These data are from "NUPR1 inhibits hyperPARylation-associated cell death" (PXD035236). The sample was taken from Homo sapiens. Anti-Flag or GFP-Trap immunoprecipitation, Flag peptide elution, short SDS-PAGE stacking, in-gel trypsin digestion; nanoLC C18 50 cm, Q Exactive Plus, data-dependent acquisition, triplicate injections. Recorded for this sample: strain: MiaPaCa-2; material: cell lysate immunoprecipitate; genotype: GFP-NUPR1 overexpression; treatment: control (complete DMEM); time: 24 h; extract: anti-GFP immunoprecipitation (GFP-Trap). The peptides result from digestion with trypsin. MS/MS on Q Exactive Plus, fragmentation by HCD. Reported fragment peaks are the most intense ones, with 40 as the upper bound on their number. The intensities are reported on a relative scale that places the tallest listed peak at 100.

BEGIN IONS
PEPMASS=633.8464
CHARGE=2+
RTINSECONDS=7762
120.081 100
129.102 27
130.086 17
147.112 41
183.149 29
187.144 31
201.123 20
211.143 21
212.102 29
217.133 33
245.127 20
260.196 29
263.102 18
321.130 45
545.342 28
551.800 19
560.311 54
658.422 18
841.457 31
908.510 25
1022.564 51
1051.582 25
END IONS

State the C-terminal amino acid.
Lysine (K).

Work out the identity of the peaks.
y1 = 147.112 | y2 = 260.196 | y4 = 545.342 | y5 = 658.422 | y8 = 1022.564 | y9^2 = 560.311 | b2 = 245.127 | y1-H2O = 129.102 | y1-NH3 = 130.086 | y9-NH3^2 = 551.800 | a2 = 217.133 | internal PN = 212.102 | immonium F = 120.081

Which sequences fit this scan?
- FPNSYIWVIK (confidence 0.99)